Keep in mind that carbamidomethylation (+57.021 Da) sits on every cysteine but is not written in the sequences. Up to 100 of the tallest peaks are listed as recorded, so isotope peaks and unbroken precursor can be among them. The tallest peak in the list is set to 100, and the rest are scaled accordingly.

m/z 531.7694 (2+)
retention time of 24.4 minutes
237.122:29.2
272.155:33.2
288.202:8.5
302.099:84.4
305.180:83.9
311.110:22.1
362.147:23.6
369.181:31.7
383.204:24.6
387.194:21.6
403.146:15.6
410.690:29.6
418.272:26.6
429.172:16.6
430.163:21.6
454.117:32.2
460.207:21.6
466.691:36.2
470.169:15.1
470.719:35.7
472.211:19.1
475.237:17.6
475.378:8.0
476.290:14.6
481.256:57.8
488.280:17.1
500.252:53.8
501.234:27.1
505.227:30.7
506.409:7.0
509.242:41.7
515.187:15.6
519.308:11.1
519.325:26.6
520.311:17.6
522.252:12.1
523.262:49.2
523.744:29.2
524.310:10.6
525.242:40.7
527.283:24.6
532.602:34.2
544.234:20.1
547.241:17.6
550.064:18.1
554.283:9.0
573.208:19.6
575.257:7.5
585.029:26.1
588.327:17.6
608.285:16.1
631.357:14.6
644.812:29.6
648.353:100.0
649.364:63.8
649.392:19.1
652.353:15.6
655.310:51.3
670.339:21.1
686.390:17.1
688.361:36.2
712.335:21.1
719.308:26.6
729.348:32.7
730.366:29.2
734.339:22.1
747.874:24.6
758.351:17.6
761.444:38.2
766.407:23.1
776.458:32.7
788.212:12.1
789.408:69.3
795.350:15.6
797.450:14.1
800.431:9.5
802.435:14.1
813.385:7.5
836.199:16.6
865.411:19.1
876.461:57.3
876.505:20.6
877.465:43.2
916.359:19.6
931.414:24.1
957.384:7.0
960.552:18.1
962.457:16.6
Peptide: GEDLETITGK (confidence 99%)
Mods: none | Molecular formula: C44H75N11O19 | Monoisotopic mass: 1061.5241 Da | Share of listed intensity explained: 23% | Bonds covered: 6 of 9 | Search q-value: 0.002 | Protein match: Flavin prenyltransferase UbiX (ubiX, A0A0H3CD02) | Taxon: Caulobacter vibrioides | Neutral mass: 1061.524 Da
Peak assignments: 648.35 y6; 302.10 b3; 305.18 y3; 876.46 y8; 523.26 p-NH3++; 877.47 y8 isotope; 761.44 y7; 418.27 y4; 544.23 b5; 758.35 b7; 519.31 y5

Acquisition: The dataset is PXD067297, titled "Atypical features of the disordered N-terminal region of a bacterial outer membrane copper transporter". Organism of origin: Caulobacter vibrioides NA1000. Conditions of this sample: strain: NA1000; medium: PYE. Enzyme: trypsin. Source instrument: timsTOF Pro.